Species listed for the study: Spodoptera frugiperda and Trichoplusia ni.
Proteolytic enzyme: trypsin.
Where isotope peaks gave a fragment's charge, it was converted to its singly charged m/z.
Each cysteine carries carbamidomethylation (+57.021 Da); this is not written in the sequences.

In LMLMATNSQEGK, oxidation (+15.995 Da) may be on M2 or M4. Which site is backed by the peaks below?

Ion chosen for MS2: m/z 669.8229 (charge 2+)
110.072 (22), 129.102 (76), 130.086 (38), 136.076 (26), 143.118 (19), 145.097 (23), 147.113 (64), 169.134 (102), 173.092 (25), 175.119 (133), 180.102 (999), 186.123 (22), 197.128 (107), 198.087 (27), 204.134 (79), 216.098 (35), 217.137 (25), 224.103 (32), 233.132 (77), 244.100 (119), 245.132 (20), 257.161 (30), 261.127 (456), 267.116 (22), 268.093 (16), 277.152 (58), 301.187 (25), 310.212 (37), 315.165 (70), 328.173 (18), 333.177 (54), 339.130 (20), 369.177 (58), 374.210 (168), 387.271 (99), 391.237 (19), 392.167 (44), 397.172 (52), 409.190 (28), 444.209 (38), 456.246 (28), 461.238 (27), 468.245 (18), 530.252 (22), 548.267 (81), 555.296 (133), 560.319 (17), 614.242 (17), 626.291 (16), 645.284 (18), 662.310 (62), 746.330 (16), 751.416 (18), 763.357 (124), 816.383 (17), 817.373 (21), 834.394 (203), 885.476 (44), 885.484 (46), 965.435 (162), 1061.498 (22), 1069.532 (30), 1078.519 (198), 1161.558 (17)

M2 is the site: LM[Oxidation]LMATNSQEGK. The assignment to M2 agrees with b2 at 261.127, b3 at 374.210 and y10 at 1078.519, while the assignment to M4 does not.

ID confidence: 0.99
Annotated peaks: y1-H2O = 129.10 | y1-NH3 = 130.09 | internal AT-CO = 145.10 | y1 = 147.11 | internal AT = 173.09 | y2-H2O = 186.12 | b2-CH4SO = 197.13 | internal TN-H2O = 198.09 | y2 = 204.13 | internal TN = 216.10 | internal LM-CO = 217.14 | a2 = 233.13 | internal LM = 245.13 | b2 = 261.13 | b3-CH4SO = 310.21 | y3-H2O = 315.17 | y3 = 333.18 | b3 = 374.21 | internal M[Oxidation]LM = 392.17 | y8-NH3(2+) = 409.19 | y4-NH3 = 444.21 | y4 = 461.24 | y5-H2O = 530.25 | y5 = 548.27 | y6-NH3 = 645.28 | y6 = 662.31 | y7-NH3 = 746.33 | y7 = 763.36 | y8-H2O = 816.38 | y8-NH3 = 817.37 | y8 = 834.39 | y9 = 965.44 | y10-NH3 = 1061.50 | y10 = 1078.52 | y11-CH4SO = 1161.56